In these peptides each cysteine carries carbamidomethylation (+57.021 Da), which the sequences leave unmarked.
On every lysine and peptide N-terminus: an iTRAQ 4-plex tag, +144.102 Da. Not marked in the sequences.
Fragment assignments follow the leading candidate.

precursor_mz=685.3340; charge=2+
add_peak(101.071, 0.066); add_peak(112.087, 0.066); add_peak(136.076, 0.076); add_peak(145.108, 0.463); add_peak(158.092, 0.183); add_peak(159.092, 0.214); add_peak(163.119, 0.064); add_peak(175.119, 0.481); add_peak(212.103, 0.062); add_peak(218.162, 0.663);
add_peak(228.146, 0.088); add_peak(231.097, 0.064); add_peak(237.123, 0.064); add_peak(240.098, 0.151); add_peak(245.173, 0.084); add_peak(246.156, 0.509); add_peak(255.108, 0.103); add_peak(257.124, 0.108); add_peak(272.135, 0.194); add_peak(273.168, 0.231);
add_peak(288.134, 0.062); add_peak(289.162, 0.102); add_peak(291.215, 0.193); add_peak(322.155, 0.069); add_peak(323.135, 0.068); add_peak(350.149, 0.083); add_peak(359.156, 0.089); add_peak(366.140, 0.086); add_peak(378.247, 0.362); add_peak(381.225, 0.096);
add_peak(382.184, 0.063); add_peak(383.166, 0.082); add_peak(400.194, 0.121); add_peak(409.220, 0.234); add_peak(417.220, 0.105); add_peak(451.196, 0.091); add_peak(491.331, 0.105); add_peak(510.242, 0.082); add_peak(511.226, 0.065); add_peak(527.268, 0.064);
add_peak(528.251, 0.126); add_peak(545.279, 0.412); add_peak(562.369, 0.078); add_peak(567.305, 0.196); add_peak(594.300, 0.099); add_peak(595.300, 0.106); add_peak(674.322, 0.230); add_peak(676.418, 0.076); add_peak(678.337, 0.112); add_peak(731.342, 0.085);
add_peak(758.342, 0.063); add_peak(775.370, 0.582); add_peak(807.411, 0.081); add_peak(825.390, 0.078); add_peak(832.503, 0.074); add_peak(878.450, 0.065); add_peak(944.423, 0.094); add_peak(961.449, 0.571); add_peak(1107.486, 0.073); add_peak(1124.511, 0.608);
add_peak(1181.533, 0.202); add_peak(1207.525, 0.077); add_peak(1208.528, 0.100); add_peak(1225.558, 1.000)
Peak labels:
m/z 175.119: y1 +R
m/z 289.162: y2 +N
m/z 417.220: y3 +Q
m/z 545.279: y4 +Q
m/z 674.322: y5 +E
m/z 775.370: y6 +T
m/z 961.449: y7 +W
m/z 1124.511: y8 +Y
m/z 246.156: b1 +T
m/z 409.220: b2 +Y
m/z 595.300: b3 +W
m/z 825.390: b5 +TE
m/z 158.092: y1-17
m/z 272.135: y2-17
m/z 400.194: y3-17
m/z 527.268: y4-18
m/z 528.251: y4-17
m/z 758.342: y6-17
m/z 944.423: y7-17
m/z 1107.486: y8-17
m/z 678.337: b4-18
m/z 218.162: a1
m/z 381.225: a2
m/z 567.305: a3
m/z 231.097: int TE
m/z 257.124: int QQ
m/z 288.134: int WT
m/z 322.155: int YW-28
m/z 350.149: int YW
m/z 359.156: int TEQ
m/z 451.196: int YWT
m/z 101.071: immonium Q
m/z 112.087: immonium R-17
m/z 136.076: immonium Y
m/z 159.092: immonium W
m/z 145.108: whole tag
Best candidate: TYWTEQQNR
Certainty: 99%
Chemical formula: C57[13C]3H88N17[15N]O19
Calculated mass: 1368.6544 Da
Intensity explained: 66%
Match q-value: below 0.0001
Source protein: Cation channel sperm-associated auxiliary subunit zeta (Catsperz, Q9CQP8)
Observed mass: 1368.653 Da
Order taken from the database: none

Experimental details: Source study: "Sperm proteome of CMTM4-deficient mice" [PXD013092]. The sample was prepared from Mus musculus. Experimental condition: material: sperm; itraq mix: Cmtm4 knockout and wild type. Enzyme used for proteolysis: trypsin. Measured on Q Exactive.